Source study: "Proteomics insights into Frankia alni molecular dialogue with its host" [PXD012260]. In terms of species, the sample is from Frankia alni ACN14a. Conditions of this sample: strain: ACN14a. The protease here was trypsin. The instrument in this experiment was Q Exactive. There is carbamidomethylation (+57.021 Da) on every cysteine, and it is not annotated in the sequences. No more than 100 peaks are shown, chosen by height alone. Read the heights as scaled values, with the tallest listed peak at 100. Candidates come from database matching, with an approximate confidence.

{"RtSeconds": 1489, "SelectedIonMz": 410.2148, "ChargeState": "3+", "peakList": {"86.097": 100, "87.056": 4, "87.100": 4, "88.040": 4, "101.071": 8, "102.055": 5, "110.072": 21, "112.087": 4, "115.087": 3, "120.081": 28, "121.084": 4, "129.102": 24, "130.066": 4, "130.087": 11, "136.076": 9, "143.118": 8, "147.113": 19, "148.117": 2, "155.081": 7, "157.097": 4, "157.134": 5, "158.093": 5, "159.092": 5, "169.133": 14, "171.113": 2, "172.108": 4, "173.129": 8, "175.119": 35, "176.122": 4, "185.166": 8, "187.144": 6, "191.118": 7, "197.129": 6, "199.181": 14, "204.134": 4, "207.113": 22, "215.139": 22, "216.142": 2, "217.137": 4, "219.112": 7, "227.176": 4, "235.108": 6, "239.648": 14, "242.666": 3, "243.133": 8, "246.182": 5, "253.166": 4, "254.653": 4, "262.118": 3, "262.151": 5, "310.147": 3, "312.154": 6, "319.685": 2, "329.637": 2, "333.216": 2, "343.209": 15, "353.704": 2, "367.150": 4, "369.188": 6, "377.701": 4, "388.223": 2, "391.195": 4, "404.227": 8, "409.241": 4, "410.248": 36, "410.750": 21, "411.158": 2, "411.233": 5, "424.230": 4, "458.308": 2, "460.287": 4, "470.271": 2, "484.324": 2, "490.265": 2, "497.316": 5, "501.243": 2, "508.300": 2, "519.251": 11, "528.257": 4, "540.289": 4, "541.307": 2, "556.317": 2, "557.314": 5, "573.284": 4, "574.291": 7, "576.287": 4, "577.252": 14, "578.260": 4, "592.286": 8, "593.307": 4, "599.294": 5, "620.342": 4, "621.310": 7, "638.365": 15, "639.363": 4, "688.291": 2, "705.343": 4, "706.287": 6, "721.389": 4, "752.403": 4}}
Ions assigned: y1 = 147.113, y2 = 246.182, y3 = 333.216, y4 = 470.271, y5 = 541.307, y6 = 638.365, y6²⁺ = 319.685, y7 = 752.403, b2 = 243.133, y1-H2O = 129.102, y1-NH3 = 130.087, y5-H2O²⁺ = 262.151, y6-H2O = 620.342, b3-H2O = 312.154, a2 = 215.139, Imm-L/I = 86.097, Imm-N = 87.056, Imm-E = 102.055, Imm-H = 110.072, Imm-F = 120.081, Imm-L/I M+1 = 87.100, Imm-F M+1 = 121.084, y1 M+1 = 148.117, a2 M+1 = 216.142, y6 M+1 = 639.363
Top candidate: LESFNPAHSVK
Confidence: confident, 99%
Share of listed intensity explained: 39% | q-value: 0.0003 | Protein: Cysteine synthase (cysK, Q0RKG4) | Location: 34-44 | Organism: Frankia alni | Measured neutral mass: 1227.623 Da | Order not shown by the fragments: L1-E2, S3-F4
Likely interfering peptide: TAHFAALDTQR [z=3] - y1 = 175.119, y3 = 404.227, y4 = 519.251, b5 = 528.257, b6 = 599.294